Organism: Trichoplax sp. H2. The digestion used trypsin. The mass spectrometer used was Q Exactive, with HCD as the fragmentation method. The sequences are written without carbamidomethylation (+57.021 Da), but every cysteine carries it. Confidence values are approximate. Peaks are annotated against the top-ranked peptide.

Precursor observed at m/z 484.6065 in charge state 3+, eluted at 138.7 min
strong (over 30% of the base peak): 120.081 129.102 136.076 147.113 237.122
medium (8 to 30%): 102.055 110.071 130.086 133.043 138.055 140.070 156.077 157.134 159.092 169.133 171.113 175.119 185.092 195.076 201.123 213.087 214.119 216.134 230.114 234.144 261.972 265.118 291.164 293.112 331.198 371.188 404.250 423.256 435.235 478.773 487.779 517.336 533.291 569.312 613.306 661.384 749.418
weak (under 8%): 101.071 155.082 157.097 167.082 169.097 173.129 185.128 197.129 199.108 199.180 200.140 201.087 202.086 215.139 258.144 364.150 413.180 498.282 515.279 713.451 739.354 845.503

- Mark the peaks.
  147.113,y1
234.144,y2
291.164,y3
404.250,y4
517.336,y5
713.451,y7
201.123,b2
739.354,b7
129.102,y1-H2O
130.086,y1-NH3
216.134,y2-H2O
173.129,a2
258.144,internal IGS
110.071,Imm-H
133.043,Imm-C(cam)

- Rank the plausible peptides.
  LSVHAACPVLIGSK (almost certain)

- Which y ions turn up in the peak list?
  y1, y2, y3, y4, y5 and y7.

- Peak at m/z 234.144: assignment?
  The annotation at m/z 234.144 is y2, which stands for the last 2 residues (SK), charge 1+.

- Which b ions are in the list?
  b2 and b7.

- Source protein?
  procollagen-proline 4-dioxygenase (TRIADDRAFT_59899, B3S6R5, Trichoplax adhaerens), residues 517 to 530.